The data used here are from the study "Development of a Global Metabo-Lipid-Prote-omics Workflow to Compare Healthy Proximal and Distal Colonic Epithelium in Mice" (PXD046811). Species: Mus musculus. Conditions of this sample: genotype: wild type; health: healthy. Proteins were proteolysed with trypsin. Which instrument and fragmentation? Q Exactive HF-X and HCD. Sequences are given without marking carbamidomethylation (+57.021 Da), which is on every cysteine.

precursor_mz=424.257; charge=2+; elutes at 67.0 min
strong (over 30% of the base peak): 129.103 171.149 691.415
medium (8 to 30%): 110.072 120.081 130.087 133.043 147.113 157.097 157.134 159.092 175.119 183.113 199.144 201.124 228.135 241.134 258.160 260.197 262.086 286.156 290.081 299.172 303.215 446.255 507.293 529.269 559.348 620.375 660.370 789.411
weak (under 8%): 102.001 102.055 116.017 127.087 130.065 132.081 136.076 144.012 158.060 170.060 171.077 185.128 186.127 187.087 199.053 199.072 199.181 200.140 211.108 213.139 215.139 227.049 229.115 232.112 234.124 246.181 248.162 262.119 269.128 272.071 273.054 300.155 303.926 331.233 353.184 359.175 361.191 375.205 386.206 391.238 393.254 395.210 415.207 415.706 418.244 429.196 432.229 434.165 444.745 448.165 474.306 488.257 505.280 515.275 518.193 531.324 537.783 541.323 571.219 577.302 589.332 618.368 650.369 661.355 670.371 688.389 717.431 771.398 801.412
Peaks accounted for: 147.113 (y1), 246.181 (y2), 393.254 (y3), 507.293 (y4), 620.375 (y5), 691.415 (y6), 157.097 (b2), 228.135 (b3), 130.087 (y1-NH3), 129.103 (a2), 200.140 (a3), 299.172 (int. AIN), 361.191 (int. NFV), 375.205 (int. INF), 120.081 (F immonium)
Top candidate: GVAINFVK - very high
Mods: none
Chemical formula: C40H66N10O10
Share of listed intensity explained: 35%
Backbone bonds with an ion: 6 of 7
Measured neutral mass: 846.499 Da
Apparently also in the isolation window: VVWVEEIDKR (3+, m/z 424.90): 175.119 (y1), 199.144 (b2), 303.215 (y2), 418.244 (y3), 531.324 (y4), 660.370 (y5), 789.411 (y6)